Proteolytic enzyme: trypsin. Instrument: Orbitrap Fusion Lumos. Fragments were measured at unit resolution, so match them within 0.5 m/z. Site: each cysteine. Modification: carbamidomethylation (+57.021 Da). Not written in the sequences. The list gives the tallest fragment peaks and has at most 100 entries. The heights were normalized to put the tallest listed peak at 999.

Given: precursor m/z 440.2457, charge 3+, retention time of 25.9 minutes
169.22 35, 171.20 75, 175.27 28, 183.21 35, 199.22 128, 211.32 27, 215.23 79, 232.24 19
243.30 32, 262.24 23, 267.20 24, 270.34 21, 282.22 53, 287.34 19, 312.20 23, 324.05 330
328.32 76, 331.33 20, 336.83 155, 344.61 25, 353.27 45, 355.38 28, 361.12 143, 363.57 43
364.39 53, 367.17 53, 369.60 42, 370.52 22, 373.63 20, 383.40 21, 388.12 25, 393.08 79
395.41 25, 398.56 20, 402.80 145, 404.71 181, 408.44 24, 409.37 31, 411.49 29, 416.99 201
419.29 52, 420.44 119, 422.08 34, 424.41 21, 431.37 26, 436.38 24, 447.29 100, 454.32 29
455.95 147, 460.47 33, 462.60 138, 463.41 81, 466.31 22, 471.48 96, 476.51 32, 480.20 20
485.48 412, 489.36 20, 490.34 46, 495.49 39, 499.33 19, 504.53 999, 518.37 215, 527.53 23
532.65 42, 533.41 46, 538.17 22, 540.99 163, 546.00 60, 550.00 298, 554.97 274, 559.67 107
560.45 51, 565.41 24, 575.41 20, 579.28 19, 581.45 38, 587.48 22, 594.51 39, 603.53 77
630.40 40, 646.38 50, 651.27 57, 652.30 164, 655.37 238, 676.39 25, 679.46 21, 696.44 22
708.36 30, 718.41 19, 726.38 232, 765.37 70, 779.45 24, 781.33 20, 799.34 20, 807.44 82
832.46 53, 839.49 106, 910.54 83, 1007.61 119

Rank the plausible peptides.
LPTPALAHASQGR [99%]

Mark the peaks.
175.27 y(1); 232.24 y(2); 447.29 y(4); 518.37 y(5); 655.37 y(6); 328.32 y(6)++; 726.38 y(7); 839.49 y(8); 420.44 y(8)++; 910.54 y(9); 455.95 y(9)++; 1007.61 y(10); 504.53 y(10)++; 336.83 y(10)+++; 554.97 y(11)++; 402.80 y(12)+++; 312.20 b(3); 409.37 b(4); 324.05 b(7)-H2O++; 471.48 b(10)-H2O++; 183.21 a(2)

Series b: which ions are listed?
b3 and b4.